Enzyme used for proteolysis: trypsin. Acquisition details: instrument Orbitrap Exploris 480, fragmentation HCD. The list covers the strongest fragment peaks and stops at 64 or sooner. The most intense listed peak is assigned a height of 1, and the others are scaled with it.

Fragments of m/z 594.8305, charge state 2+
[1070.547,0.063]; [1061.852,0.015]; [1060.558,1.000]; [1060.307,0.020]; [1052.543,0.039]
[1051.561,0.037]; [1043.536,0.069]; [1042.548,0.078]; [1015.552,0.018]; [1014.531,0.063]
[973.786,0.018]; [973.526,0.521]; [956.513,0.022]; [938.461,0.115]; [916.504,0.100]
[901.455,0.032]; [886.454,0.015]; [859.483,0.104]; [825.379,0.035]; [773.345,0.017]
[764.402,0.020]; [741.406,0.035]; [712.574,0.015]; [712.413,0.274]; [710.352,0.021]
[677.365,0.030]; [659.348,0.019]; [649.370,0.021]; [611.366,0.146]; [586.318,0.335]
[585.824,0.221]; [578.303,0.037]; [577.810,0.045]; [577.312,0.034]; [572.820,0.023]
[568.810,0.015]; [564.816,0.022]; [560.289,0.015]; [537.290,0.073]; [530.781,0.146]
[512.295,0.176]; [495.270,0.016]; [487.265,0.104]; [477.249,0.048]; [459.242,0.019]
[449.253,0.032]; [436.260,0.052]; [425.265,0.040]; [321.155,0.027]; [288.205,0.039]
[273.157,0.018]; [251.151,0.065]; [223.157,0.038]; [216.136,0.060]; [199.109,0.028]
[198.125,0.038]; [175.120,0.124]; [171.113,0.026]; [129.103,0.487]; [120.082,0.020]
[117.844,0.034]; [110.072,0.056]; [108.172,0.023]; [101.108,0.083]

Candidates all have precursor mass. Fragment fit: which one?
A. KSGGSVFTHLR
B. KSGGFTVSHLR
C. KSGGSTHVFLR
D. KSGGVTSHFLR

Final answer: B, KSGGFTVSHLR.

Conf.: confident
Peak assignments: 1060.558: y10, 973.526: y9, 586.318: prec-NH3++, 712.413: y6, 585.824: prec-H2O++, 512.295: y4, 611.366: y5, 530.781: y10++, 175.120: y1, 487.265: y9++, 859.483: y7, 916.504: y8, 101.108: a1, 1042.548: y10-H2O, 1043.536: y10-NH3, 251.151: int(HL), 1014.531: b10, 216.136: b2, 110.072: immonium H, 477.249: b5, 425.265: y3, 288.205: y2, 223.157: int(HL-CO), 198.125: b2-H2O, 578.303: b6, 901.455: b9, 449.253: a5, 677.365: b7, 199.109: b2-NH3, 649.370: a7, 764.402: b8, 120.082: immonium F, 659.348: b7-H2O, 459.242: b5-H2O, 273.157: b3, 495.270: y4-NH3, 560.289: b6-H2O